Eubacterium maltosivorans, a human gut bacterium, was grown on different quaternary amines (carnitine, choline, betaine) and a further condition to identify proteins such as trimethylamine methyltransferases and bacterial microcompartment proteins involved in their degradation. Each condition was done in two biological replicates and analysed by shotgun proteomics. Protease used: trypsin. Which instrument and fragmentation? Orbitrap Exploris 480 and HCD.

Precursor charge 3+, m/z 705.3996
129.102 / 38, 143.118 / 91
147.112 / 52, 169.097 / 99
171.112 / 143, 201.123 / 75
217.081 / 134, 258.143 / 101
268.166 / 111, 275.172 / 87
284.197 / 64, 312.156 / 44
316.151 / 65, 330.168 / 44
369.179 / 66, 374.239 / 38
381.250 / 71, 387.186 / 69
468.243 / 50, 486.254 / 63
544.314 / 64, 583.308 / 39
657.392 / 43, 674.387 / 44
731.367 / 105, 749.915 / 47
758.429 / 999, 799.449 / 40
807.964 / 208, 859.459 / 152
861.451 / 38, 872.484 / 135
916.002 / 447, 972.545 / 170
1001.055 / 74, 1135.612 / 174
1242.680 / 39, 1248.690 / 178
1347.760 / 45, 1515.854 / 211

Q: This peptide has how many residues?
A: Peptide length = 19 residues.

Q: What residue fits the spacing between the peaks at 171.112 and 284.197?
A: Spacing 113.085 -> leucine or isoleucine (L/I), residue mass 113.084.

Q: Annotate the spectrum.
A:
| m/z | ion |
|---|---|
| 147.112 | y1 +K |
| 275.172 | y2 +Q |
| 374.239 | y3 +V |
| 731.367 | y6 +NNE |
| 859.459 | y7 +K |
| 972.545 | y8 +I |
| 1135.612 | y9 +Y |
| 1248.690 | y10 +L |
| 1347.760 | y11 +V |
| 674.387 | y11²⁺ |
| 1515.854 | y13 +PA |
| 758.429 | y13²⁺ |
| 807.964 | y14²⁺ +V |
| 872.484 | y15²⁺ +E |
| 916.002 | y16²⁺ +S |
| 1001.055 | y18²⁺ +GI |
| 171.112 | b2 +LG |
| 284.197 | b3 +I |
| 129.102 | y1-H2O |
| 258.143 | y2-NH3 |
| 486.254 | y4-NH3 |
| 749.915 | y13-NH3²⁺ |
| 799.449 | y14-NH3²⁺ |
| 143.118 | a2 |
| 169.097 | internal-PA |
| 201.123 | internal-IS |
| 217.081 | internal-SE |
| 268.166 | internal-VPA |
| 312.156 | internal-ISE-H2O |
| 316.151 | internal-SEV |
| 330.168 | internal-ISE |
| 381.250 | internal-PAVL |
| 387.186 | internal-GISE |
| 544.314 | internal-PAVLY |
| 657.392 | internal-PAVLYI |

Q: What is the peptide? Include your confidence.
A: LGISEVPAVLYIKNNEVQK, probability 99%

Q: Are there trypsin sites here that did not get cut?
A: Cleavage did not occur after K13; the total is 1.